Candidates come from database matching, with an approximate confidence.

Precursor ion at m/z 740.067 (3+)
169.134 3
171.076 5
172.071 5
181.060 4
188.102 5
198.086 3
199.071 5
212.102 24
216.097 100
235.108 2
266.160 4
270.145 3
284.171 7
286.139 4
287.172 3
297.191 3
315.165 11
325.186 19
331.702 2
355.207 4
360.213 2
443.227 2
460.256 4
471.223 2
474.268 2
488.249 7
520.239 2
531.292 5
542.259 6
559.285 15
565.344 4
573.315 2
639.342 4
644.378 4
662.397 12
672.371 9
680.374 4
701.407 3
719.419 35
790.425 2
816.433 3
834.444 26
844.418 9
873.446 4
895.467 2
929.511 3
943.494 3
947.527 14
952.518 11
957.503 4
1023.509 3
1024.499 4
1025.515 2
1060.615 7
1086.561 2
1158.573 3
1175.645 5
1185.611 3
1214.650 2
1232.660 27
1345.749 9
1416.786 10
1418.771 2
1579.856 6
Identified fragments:
m/z 284.171: y(2)
m/z 355.207: y(3)
m/z 565.344: y(5)
m/z 662.397: y(6)
m/z 331.702: y(6)++
m/z 719.419: y(7)
m/z 360.213: y(7)++
m/z 834.444: y(8)
m/z 947.527: y(9)
m/z 474.268: y(9)++
m/z 1060.615: y(10)
m/z 1175.645: y(11)
m/z 1232.660: y(12)
m/z 1345.749: y(13)
m/z 1416.786: y(14)
m/z 1579.856: y(15)
m/z 790.425: y(15)++
m/z 952.518: y(18)++
m/z 216.097: b(2)
m/z 315.165: b(3)
m/z 639.342: b(6)
m/z 873.446: b(8)
m/z 1158.573: b(11)
m/z 266.160: y(2)-H2O
m/z 816.433: y(8)-H2O
m/z 929.511: y(9)-H2O
m/z 1214.650: y(12)-H2O
m/z 895.467: y(17)-NH3++
m/z 198.086: b(2)-H2O
m/z 199.071: b(2)-NH3
m/z 188.102: a(2)
m/z 287.172: a(3)
m/z 212.102: PN internal
m/z 235.108: YA internal
m/z 286.139: IGD internal
m/z 325.186: PNI internal
m/z 488.249: PNIY internal
m/z 559.285: PNIYA internal
m/z 672.371: PNIYAI internal
Sequence: TNVPNIYAIGDIIDGPPLAHK (confidence 99%)
Mods: none | Calculated mass: 2217.1794 Da | Matched intensity: 83% | Cleavages seen: 15 of 20 | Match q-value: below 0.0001 | Protein match: Dihydrolipoyl dehydrogenase (BATR1942_05075, A0ABM5LVS4) | Residues: 305-325 | Precursor neutral mass: 2217.179 Da | Order not shown by the fragments: T1-N2, P4-I6, P17-L18, H20-K21

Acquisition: In terms of species, the sample is from Bacillus atrophaeus ATCC 9372. Sample details: strain: ATCC 9372; material: spores; extract: SDS-PAGE single band, trypsin digest. Protease used: trypsin. Instrument of acquisition: Q Exactive HF.